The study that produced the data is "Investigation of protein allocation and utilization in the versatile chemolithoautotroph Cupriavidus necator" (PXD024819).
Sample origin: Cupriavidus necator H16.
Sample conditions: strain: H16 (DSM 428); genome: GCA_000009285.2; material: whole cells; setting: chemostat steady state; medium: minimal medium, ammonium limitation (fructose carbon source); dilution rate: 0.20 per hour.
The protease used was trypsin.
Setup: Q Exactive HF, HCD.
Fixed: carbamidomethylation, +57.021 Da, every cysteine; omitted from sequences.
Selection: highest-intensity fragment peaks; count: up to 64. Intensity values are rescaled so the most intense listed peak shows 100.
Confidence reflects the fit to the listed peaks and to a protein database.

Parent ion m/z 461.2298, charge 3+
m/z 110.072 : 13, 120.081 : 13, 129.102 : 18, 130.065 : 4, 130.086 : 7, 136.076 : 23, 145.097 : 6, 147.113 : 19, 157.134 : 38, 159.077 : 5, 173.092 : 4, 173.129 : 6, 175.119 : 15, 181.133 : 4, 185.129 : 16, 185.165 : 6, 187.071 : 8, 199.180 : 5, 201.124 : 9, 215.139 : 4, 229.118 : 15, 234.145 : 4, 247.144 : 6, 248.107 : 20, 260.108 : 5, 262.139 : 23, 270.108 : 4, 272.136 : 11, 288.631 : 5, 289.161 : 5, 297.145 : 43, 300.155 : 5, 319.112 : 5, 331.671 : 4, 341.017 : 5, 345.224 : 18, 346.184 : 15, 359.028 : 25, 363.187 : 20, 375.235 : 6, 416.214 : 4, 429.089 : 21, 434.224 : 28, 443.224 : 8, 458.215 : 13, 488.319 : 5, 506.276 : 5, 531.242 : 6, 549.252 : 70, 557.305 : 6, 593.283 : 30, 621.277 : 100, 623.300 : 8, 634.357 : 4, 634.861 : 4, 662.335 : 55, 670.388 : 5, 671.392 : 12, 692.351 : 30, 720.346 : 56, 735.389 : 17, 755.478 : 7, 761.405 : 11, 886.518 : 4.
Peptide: RDWYVIDATDK (confident)
Elemental formula: C62H92N16O20
Theoretical neutral mass: 1380.6674 Da
Error: +0.1 ppm
Matched intensity: 59%
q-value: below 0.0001
Protein match: Large ribosomal subunit protein uL13 (rplM, Q0KED9)
Position in protein: 13-23
Residues whose order the peaks leave open: R1-D2
Assigned peaks: y1-H2O 129.10, y1-NH3 130.09, immonium Y 136.08, y1 147.11, int DA-CO 159.08, y3-H2O++ 173.09, int DA 187.07, int ID-CO 201.12, int ID 229.12, y2 262.14, b2 272.14, int IDA 300.16, y6++ 331.67, y3 363.19, y4-H2O 416.21, y4 434.22, b3 458.22, y5-H2O 531.24, y5 549.25, a4 593.28, b4 621.28, y6 662.34, a5 692.35, b5 720.35, y7 761.41